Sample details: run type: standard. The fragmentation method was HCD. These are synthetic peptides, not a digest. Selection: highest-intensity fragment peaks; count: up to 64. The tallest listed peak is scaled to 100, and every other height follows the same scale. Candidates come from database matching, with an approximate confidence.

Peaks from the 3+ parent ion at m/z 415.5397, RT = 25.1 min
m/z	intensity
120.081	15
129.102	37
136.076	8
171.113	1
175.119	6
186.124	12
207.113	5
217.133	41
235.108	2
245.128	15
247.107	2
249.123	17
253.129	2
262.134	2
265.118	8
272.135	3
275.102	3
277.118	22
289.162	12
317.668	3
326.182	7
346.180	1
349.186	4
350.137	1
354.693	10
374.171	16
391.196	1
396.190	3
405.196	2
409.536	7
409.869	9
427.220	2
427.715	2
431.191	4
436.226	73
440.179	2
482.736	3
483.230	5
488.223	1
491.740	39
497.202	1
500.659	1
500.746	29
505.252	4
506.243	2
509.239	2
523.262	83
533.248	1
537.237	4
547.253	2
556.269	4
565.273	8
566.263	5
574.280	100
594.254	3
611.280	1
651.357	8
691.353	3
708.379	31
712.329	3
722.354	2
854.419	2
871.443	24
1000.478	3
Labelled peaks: 120.081 -> Imm-F | 136.076 -> Imm-Y | 175.119 -> y(1) | 186.124 -> internal GK | 207.113 -> internal SF-CO | 217.133 -> a(2) | 235.108 -> internal SF | 245.128 -> b(2) | 249.123 -> internal FE-CO | 253.129 -> y(4)-H2O²⁺ | 262.134 -> y(4)²⁺ | 272.135 -> y(2)-NH3 | 277.118 -> internal FE | 289.162 -> y(2) | 317.668 -> y(5)-NH3²⁺ | 326.182 -> y(5)²⁺ | 346.180 -> a(3) | 349.186 -> internal YGK | 350.137 -> internal EYG | 354.693 -> y(6)²⁺ | 374.171 -> b(3) | 396.190 -> b(7)-H2O²⁺ | 405.196 -> b(7)²⁺ | 409.536 -> parent-H2O³⁺ | 409.869 -> parent-NH3³⁺ | 427.220 -> y(7)-H2O²⁺ | 427.715 -> y(7)-NH3²⁺ | 436.226 -> y(3) | 440.179 -> internal FEY | 491.740 -> y(8)-H2O²⁺ | 497.202 -> internal FEYG | 500.746 -> y(8)²⁺ | 505.252 -> y(4)-H2O | 509.239 -> a(4) | 523.262 -> y(4) | 537.237 -> b(4) | 565.273 -> y(9)-H2O²⁺ | 566.263 -> a(5) | 574.280 -> y(9)²⁺ | 594.254 -> b(5) | 651.357 -> y(5) | 691.353 -> y(6)-NH3 | 708.379 -> y(6) | 722.354 -> b(6) | 854.419 -> y(7)-NH3 | 871.443 -> y(7) | 1000.478 -> y(8)
Assignment: PFEYGKSFNR (confident)
Mods: none
Precursor error: -1.0 ppm
Bond coverage: 9 of 9
Neutral mass: 1243.597 Da
Residues whose order the peaks leave open: none